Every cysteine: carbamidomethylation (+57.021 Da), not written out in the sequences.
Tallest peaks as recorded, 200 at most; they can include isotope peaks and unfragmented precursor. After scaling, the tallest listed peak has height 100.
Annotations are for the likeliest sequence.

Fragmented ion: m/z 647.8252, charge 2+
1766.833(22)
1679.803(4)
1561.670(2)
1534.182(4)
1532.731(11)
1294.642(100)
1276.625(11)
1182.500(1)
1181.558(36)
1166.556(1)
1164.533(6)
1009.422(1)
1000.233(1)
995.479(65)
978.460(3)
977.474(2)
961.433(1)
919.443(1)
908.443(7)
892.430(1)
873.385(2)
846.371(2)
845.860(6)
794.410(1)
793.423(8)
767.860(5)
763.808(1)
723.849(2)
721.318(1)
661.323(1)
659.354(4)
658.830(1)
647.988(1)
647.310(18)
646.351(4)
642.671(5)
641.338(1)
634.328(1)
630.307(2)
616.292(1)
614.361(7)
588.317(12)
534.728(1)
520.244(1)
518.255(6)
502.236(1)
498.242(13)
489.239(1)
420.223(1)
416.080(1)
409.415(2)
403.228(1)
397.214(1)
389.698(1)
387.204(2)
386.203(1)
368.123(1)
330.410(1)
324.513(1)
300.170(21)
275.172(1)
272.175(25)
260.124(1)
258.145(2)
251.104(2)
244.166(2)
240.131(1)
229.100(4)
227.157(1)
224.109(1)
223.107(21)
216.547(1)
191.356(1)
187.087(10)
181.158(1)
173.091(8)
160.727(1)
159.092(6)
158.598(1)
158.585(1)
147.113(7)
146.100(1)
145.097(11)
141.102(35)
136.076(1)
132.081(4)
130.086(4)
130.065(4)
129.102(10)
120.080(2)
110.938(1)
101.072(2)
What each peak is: 147.113 [y1], 275.172 [y2], 403.228 [y3], 518.255 [y4], 793.423 [y6], 397.214 [y6++], 908.443 [y7], 995.479 [y8], 498.242 [y8++], 1181.558 [y9], 300.170 [b2], 387.204 [b3], 502.236 [b4], 892.430 [b7], 129.102 [y1-H2O], 130.086 [y1-NH3], 258.145 [y2-NH3], 386.203 [y3-NH3], 977.474 [y8-H2O], 978.460 [y8-NH3], 489.239 [y8-H2O++], 1164.533 [y9-NH3], 272.175 [a2], 1294.642 [precursor], 101.072 [immonium Q], 120.080 [immonium F], 159.092 [immonium W]
Proposed sequence: LWSDFKDQQK
Confidence: high
Molecular formula: C59H87N15O18 | Calculated monoisotopic mass: 1293.6354 Da | Intensity explained: 57% | Protein: Probable ATP-dependent RNA helicase DDX46 (DDX46, Q7L014) | Protein positions: 752-761 | Observed mass: 1293.636 Da | Order not fixed by the main ion series: F5-K6

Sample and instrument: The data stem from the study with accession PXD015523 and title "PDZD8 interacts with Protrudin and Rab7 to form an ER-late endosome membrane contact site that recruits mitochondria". The sample comes from Homo sapiens. Conditions of this sample: strain: HCT116; material: cells; treatment: DSP crosslinking; extract: immunoprecipitation, on-bead tryptic digest. Digestion: trypsin. The experiment used Q Exactive Plus as its mass spectrometer. The software merged each recognised isotope cluster into one peak at charge 1.